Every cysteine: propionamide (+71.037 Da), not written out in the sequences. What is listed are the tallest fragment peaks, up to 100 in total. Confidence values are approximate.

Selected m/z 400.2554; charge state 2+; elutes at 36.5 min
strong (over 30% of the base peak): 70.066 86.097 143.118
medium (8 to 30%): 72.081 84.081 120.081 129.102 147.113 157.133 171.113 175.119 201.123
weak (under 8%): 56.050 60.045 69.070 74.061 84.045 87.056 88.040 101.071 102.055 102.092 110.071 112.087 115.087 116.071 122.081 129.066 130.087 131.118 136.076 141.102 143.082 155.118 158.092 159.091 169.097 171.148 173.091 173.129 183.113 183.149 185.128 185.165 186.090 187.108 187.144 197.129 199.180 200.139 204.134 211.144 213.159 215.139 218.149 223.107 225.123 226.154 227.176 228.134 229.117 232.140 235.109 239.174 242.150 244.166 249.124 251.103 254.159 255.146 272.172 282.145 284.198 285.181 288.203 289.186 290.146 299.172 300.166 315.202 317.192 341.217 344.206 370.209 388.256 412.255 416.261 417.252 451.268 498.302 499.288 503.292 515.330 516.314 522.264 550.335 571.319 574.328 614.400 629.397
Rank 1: GLIQVAAK
Probability correct: 0.99
Other candidates: none
Modified residues: none
Chemical formula: C36H66N10O10
Calculated monoisotopic mass: 798.4963 Da
Precursor mass error: -0.1 ppm
Backbone bonds with an ion: 6 of 7
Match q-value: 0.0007
Neutral mass: 798.496 Da
Residues whose order the peaks leave open: G1-L2
Assignments: 72.081 is imm(V); 84.045 is imm(Q-NH3); 84.081 is imm(K-NH3); 86.097 is imm(L/I); 101.071 is imm(Q); 115.087 is internal-AA-CO; 129.102 is y1-H2O; 130.087 is y1-NH3; 143.082 is internal-AA; 143.118 is a2; 147.113 is y1; 171.113 is b2; 199.180 is internal-LI-CO; 200.139 is y2-H2O; 201.123 is y2-NH3; 218.149 is y2; 227.176 is internal-LI; 228.134 is internal-QV; 242.150 is internal-IQ; 284.198 is b3; 289.186 is y3; 299.172 is internal-QVA; 315.202 is y6++; 341.217 is internal-IQV; 370.209 is internal-QVAA; 388.256 is y4; 412.255 is b4; 499.288 is y5-NH3; 516.314 is y5; 629.397 is y6

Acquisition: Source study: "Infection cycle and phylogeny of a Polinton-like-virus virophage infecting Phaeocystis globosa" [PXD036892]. The sample: method: Q Exactive HF. enzyme=trypsin. Acquired with HCD fragmentation.